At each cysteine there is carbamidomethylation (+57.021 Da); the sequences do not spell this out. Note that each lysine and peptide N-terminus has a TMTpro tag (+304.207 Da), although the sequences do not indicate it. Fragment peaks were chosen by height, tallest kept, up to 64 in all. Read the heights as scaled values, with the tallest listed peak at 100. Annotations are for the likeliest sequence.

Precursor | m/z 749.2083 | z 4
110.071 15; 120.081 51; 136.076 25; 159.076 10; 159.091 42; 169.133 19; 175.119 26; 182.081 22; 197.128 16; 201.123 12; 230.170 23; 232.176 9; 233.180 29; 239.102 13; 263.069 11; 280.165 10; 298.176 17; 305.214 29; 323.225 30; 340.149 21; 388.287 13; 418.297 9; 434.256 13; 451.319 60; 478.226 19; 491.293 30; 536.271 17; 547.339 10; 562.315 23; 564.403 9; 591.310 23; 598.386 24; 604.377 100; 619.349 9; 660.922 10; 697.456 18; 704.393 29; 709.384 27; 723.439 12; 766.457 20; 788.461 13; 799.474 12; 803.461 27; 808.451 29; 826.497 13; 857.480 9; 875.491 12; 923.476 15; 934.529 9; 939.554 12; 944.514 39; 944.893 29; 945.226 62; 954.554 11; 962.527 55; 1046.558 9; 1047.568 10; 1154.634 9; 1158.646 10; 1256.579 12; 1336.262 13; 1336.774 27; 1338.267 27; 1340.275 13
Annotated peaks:
451.319,y1 +K
598.386,y2 +F
697.456,y3 +V
826.497,y4 +E
954.554,y5 +Q
1154.634,y7 +EA
434.256,b1 +E
547.339,b2 +L
604.377,b5 2+ +LKD
660.922,b6 2+ +L
723.439,b11 3+
766.457,b12 3+ +E
799.474,b13 3+ +V
120.081,imm. F
305.214,intact tag
Proposed peptide: ELLKDLSKEAQEVFK, 99%
Modifications: only the fixed ones
Formula: C112[13C]28H233N23[15N]8O38
Precursor error: +2.9 ppm
Backbone bonds with an ion: 10 of 14
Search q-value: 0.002
Protein match: Apolipoprotein B-100 (APOB, P04114)
Protein positions: 4271-4285
Organism: Homo sapiens
Measured neutral mass: 2992.804 Da
Order taken from the database: L3-D5, S7-K8, E9-A10
Apparently also in the isolation window: QEFVDM[Oxidation]EGWVLLSTDR, charge 3, m/z 749.04; its peaks: y1 175.119, y4 478.226, b2 562.315, y5 591.310, y6 704.393, b3 709.384, y7 803.461, b4 808.451, b5 923.476, y9 1046.558, b8 1256.579

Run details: Sample: Homo sapiens. The proteins were cleaved with trypsin. Mass spectrometer: Orbitrap Exploris 480. Fragmentation method: HCD.